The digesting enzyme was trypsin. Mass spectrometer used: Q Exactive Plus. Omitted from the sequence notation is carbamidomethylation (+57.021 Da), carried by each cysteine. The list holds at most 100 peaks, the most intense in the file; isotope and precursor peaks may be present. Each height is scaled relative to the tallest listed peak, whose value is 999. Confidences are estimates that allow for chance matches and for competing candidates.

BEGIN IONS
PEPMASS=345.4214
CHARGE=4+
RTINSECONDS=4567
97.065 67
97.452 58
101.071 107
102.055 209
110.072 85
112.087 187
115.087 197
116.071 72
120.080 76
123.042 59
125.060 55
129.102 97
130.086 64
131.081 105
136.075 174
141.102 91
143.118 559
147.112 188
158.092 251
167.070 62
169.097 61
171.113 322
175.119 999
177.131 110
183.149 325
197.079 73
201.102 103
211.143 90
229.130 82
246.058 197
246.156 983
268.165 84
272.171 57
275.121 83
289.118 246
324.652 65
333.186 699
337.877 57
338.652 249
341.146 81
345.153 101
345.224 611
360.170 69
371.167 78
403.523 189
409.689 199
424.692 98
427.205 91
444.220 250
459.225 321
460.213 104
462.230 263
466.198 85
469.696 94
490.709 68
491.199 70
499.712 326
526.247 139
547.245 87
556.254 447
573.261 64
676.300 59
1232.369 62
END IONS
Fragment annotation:
y1 +R: 175.12
y2 +A: 246.16
y3 +S: 333.19
y4 +E: 462.23
y9^2: 499.71
y10^2 +L: 556.25
b2 +VA: 171.11
b3 +P: 268.17
b7: 676.30
y1-17: 158.09
y2-17: 229.13
y4-18: 444.22
y5-17: 573.26
y9-18^2: 490.71
y9-17^2: 491.20
y10-18^2: 547.25
a2: 143.12
AP-28 internal: 141.10
AP internal: 169.10
PL-28 internal: 183.15
PL internal: 211.14
immonium Q: 101.07
immonium E: 102.06
immonium R-17: 112.09
Assignment: VAPLGAELQESAR + a calcium ion in place of two protons (+37.947 Da) (site open)
Est. probability: 0.90
Observed mass: 1377.656 Da